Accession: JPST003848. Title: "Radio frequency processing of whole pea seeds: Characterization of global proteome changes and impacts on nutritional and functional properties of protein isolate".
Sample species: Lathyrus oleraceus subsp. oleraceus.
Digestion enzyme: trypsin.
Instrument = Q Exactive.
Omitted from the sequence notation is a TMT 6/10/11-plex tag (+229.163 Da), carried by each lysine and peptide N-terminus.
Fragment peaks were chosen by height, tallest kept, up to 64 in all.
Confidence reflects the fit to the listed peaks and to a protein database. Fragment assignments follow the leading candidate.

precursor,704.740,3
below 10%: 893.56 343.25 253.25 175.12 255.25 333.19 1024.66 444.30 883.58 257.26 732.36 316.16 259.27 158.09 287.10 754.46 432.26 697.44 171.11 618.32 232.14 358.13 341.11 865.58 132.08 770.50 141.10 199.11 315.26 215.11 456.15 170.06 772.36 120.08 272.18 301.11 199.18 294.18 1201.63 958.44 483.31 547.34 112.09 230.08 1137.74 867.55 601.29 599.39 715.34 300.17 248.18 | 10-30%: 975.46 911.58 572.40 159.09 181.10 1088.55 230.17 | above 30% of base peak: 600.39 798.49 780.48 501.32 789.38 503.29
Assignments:
y1 +R 175.12
y2 +G 232.14
y3 +T 333.19
y4 +V 432.26
y5 +A 503.29
y6 +D 618.32
y7 +N 732.36
y8 +G 789.38
y9 +W 975.46
y10 +L 1088.55
y11 +I 1201.63
b1 +L 343.25
b2 +T 444.30
b3 +G 501.32
b4 +V 600.39
b5 +P 697.44
b6 +T 798.49
b7 +L 911.58
b8 +I 1024.66
b9 +L 1137.74
y1-NH3 158.09
y2-NH3 215.11
y3-NH3 316.16
y6-NH3 601.29
y7-NH3 715.34
y8-NH3 772.36
y9-NH3 958.44
b3-H2O 483.31
b6-H2O 780.48
b7-H2O 893.56
a1 315.26
a4 572.40
a6 770.50
a7 883.58
AV internal 171.11
PT-H2O internal 181.10
PT internal 199.11
ND internal 230.08
LW-CO internal 272.18
GND internal 287.10
LW internal 300.17
NDA internal 301.11
GNDA internal 358.13
R-NH3 immonium 112.09
W immonium 159.09
tag ion 230.17
Assignment: LTGVPTLILWGNDAVTGR
Reliability: 0.99
Chemical formula: C93[13C]4H159N24[15N]O27 | Monoisotopic mass: 2111.1942 Da | Intensity explained: 89% | Bonds covered: 17 of 17 | From protein: Thioredoxin-like protein Clot (KIW84_055715, A0A9D4WYL1) | Location: 96-113 | Precursor neutral mass: 2111.198 Da | Residues the ladder does not order: none